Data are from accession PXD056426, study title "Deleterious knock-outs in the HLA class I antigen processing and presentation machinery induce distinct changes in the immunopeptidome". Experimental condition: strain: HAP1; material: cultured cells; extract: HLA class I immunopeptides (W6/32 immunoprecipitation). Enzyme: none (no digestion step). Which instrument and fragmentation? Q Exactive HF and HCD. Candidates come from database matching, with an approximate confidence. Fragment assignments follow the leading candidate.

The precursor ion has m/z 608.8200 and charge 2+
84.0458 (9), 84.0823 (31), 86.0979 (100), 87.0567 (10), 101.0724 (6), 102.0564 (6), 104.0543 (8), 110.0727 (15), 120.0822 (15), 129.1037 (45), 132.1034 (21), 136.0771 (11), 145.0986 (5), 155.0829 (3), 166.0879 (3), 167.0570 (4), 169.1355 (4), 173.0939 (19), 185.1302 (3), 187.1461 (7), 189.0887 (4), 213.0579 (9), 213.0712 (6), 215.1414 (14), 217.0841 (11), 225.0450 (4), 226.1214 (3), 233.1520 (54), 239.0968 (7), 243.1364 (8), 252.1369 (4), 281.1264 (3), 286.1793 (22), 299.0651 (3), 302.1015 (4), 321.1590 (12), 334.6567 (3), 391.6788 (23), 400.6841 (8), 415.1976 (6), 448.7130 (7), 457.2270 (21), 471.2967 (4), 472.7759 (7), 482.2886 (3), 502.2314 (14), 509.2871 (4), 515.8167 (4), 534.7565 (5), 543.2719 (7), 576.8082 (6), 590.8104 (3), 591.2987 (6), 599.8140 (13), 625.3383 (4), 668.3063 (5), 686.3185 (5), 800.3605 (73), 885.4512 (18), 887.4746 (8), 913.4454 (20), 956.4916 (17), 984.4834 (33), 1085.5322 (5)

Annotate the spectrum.
  84.0458 Imm-E-H2O
  86.0979 Imm-L/I
  87.0567 Imm-N
  102.0564 Imm-E
  132.1034 y1+
  145.0986 internal AT-CO
  155.0829 internal AT-H2O
  173.0939 internal AT
  185.1302 internal LA
  189.0887 internal ES-CO
  215.1414 y2-H2O+
  217.0841 internal ES
  233.1520 y2+
  286.1793 y3-H2O+
  334.6567 b6-H2O++
  391.6788 b7-H2O++
  400.6841 b7++
  415.1976 b3+
  448.7130 b8-NH3++
  457.2270 b8++
  502.2314 b4+
  534.7565 b10-NH3++
  543.2719 b10++
  599.8140 precursor-H2O++
  668.3063 b6-H2O+
  686.3185 b6+
  800.3605 b7+
  885.4512 a8+
  913.4454 b8+
  956.4916 a9+
  984.4834 b9+
  1085.5322 b10+

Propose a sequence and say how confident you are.
1) REESPSNLATL 0.99

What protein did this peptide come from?
Protein HID1 (HID1, Q8IV36), residues 59 to 69.

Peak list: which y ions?
y1 and y2.

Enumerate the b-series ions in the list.
b3, b4, b6, b7, b8, b9 and b10.

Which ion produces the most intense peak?
Assignment for m/z 86.0979: Imm-L/I, i.e. the immonium ion of leucine or isoleucine.